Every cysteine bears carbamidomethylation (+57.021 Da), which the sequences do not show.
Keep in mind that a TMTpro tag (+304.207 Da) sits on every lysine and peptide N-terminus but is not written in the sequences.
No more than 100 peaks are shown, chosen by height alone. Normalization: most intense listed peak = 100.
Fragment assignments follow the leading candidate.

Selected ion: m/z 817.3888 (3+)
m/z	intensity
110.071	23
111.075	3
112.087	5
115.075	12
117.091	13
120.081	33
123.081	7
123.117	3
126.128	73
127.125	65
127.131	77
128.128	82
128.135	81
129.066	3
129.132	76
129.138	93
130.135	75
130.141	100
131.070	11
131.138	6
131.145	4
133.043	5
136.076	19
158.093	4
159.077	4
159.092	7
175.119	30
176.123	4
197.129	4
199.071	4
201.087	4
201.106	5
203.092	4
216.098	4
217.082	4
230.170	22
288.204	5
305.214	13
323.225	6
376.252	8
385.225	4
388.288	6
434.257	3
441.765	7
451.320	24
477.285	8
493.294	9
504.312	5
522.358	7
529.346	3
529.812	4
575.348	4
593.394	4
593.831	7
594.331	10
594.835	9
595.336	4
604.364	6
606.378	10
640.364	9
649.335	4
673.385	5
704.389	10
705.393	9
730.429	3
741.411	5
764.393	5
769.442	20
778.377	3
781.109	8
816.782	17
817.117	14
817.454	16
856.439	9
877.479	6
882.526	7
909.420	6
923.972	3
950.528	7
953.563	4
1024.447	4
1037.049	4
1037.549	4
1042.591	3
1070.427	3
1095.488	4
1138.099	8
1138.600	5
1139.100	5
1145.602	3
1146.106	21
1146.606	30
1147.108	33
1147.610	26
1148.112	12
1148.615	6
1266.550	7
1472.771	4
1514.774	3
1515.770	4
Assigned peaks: reporter 130.14; reporter 129.14; reporter 128.13; reporter 128.14; reporter 127.13; reporter 129.13; reporter 130.14; reporter 126.13; reporter 127.13; imm F 120.08; y1 175.12; cleaved tag 305.21; b5 856.44; b3 640.36; b2 493.29; y11 1266.55; y7 909.42; reporter 131.14; b4 741.41; imm R-NH3 112.09; y1-NH3 158.09; y8 1024.45; y5 649.34; y1 M+1 176.12; reporter 131.15; y9 1095.49; y6 778.38
Candidate: STFTDSQLGNADMEMTLER, very high, 99%
Mods: only the fixed ones | Error: +0.8 ppm | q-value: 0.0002 | Protein: Plakophilin-2 (PKP2, Q99959) | Organism: Homo sapiens | Neutral mass: 2449.145 Da | Order not shown by the fragments: S1-T2, S6-L8, G9-N10, M15-E18

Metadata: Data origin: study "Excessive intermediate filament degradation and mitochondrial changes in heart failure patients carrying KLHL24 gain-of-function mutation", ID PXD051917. The sample was obtained from Homo sapiens. Cardiomyocytes were lysed in SDS, reduced, alkylated, digested with trypsin, labelled with TMTpro, pooled and split into 20 high-pH fractions. FFPE heart tissue was digested label-free. Both were run on nanoLC C18 with Orbitrap Exploris 480 DDA. The peptides result from digestion with trypsin. Instrument used: Orbitrap Exploris 480. Fragmentation used: HCD.